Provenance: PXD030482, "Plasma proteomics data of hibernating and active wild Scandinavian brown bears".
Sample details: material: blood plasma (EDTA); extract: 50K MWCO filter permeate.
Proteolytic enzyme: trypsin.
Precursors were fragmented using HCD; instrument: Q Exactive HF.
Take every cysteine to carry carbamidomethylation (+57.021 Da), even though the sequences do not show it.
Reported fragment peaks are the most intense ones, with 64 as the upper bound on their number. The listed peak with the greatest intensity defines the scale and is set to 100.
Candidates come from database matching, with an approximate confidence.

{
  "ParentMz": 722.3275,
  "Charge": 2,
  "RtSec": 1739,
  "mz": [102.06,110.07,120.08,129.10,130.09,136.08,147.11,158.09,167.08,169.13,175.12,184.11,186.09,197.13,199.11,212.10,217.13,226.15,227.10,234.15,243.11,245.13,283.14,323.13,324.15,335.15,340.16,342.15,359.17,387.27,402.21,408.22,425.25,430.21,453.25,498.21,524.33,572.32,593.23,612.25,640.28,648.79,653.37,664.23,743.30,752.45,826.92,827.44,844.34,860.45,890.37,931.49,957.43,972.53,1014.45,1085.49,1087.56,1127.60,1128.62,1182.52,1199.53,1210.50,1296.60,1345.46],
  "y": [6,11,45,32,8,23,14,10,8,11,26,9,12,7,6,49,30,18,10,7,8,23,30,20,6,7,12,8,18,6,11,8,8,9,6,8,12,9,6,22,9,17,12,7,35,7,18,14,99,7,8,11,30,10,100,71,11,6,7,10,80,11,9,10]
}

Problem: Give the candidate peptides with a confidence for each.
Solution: {"FPNAGLTMNYCR": "99%"}

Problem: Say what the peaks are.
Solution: 1014.45 = y8; 844.34 = y6; 1199.53 = y10; 1085.49 = y9; 212.10 = internal PN; 120.08 = imm(F); 743.30 = y5; 283.14 = internal PNA; 957.43 = y7; 217.13 = a2; 175.12 = y1; 136.08 = imm(Y); 245.13 = b2; 612.25 = y4; 359.17 = b3; 648.79 = y11^2; 186.09 = internal NA; 340.16 = internal PNAG; 402.21 = a4; 158.09 = y1-17; 430.21 = b4; 640.28 = y11-17^2; 184.11 = internal PN-28; 498.21 = y3; 243.11 = internal NAG; 342.15 = b3-17; 335.15 = y2; 453.25 = internal PNAGL

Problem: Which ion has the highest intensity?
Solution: m/z 1014.45 represents y8, namely the last 8 residues (GLTMNYCR), charge 1+.

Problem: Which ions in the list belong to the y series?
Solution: y1, y2, y3, y4, y5, y6, y7, y8, y9, y10 and y11.

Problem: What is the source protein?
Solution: Plasminogen (PLG, A0A452QNT0, Ursus americanus), residues 418 to 429; the same sequence is also encoded elsewhere (other genes: 1).

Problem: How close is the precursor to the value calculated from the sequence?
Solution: The mass error is -2.1 ppm, as the calculated m/z is 722.3290.